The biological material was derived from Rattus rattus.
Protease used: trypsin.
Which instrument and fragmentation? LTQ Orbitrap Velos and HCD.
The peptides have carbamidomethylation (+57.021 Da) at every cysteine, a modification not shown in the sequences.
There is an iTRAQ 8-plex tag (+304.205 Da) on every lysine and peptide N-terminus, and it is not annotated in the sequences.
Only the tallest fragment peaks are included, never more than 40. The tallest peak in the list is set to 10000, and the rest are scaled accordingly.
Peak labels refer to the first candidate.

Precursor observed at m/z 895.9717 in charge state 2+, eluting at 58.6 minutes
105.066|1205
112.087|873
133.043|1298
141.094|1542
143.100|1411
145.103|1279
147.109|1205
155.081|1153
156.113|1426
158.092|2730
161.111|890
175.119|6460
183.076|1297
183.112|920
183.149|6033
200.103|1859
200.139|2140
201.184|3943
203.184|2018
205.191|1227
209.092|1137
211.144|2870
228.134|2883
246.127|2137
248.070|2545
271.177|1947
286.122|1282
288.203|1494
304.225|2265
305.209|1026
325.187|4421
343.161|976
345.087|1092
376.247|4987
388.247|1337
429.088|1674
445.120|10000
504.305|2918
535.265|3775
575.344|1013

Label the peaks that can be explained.
175.12 = y1 +R | 288.20 = y2 +L | 535.27 = y4 +SC | 376.25 = b1 +A | 504.31 = b2 +Q | 575.34 = b3 +A | 158.09 = y1-NH3 | 271.18 = y2-NH3 | 325.19 = int. PIN | 343.16 = int. NLD | 112.09 = R-NH3 immonium | 133.04 = C(cam) immonium | 305.21 = intact tag

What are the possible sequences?
1) AQAEPINLDSCLR	0.99